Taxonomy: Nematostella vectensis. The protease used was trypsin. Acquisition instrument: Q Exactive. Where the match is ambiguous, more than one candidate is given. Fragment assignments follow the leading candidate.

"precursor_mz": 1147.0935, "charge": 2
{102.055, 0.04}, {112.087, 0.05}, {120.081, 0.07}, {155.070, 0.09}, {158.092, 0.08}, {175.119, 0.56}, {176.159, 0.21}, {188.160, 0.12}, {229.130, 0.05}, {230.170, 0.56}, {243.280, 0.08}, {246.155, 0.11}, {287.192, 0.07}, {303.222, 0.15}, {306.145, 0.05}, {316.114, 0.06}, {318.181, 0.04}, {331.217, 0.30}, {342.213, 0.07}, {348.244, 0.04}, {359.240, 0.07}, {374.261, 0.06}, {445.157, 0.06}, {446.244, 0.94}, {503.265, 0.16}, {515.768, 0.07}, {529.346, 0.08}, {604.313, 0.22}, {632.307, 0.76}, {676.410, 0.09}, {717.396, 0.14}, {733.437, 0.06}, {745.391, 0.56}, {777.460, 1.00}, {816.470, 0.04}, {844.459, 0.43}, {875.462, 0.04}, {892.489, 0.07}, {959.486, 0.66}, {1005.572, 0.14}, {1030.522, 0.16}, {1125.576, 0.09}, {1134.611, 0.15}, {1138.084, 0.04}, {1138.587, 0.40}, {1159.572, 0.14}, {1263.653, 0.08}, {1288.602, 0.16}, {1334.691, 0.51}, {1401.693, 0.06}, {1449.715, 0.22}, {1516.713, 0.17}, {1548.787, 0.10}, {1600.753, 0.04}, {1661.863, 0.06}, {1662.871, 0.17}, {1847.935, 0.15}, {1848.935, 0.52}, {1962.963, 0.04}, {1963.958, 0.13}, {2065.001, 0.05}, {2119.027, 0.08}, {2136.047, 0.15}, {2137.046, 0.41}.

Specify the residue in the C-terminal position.
Arginine, i.e. R.

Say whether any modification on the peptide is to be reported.
Yes, the peptide carries a TMT 6/10/11-plex tag on the N-terminus.

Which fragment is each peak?
175.119 y1; 246.155 y2; 359.240 y3; 529.346 y5; 676.410 y6; 777.460 y7; 892.489 y8; 1005.572 y9; 1134.611 y10; 1263.653 y11; 1334.691 y12; 1449.715 y13; 1548.787 y14; 1661.863 y15; 1847.935 y17; 1962.963 y18; 331.217 b1; 446.244 b2; 503.265 b3; 632.307 b4; 745.391 b5; 844.459 b6; 959.486 b7; 1030.522 b8; 1159.572 b9; 1288.602 b10; 1401.693 b11; 1516.713 b12; 158.092 y1-17; 229.130 y2-17; 342.213 y3-17; 875.462 y8-17; 303.222 a1; 604.313 a4; 717.396 a5; 816.470 a6; 1138.084 p-18^2; 306.145 int TFG; 316.114 int DAE; 318.181 int FGL; 445.157 int DAEE; 102.055 imm. E; 112.087 imm. R-17; 120.081 imm. F; 230.170 cleaved tag

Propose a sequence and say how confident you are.
1) [TMT6plex]-TDGELVDAEELDTFGLLAR - 99%

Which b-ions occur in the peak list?
b1, b2, b3, b4, b5, b6, b7, b8, b9, b10, b11 and b12.